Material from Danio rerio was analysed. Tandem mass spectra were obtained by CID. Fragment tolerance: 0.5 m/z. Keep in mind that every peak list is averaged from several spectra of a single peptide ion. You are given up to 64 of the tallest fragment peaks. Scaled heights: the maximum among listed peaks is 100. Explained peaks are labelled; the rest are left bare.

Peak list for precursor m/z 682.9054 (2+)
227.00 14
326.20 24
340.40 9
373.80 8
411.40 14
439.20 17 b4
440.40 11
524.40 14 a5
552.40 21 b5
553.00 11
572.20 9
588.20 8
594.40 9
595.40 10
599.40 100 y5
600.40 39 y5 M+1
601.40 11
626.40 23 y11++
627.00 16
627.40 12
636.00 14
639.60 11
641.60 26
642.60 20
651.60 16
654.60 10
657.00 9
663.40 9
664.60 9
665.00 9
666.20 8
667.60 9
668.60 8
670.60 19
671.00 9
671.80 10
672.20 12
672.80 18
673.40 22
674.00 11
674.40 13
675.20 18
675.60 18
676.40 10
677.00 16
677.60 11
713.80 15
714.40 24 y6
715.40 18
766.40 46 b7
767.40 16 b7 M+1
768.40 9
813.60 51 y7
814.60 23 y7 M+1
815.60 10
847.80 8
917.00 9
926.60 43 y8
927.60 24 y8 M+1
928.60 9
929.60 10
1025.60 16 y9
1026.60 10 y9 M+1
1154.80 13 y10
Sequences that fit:
- LPEVIVDPEILK, 99%
Share of listed intensity explained: 45%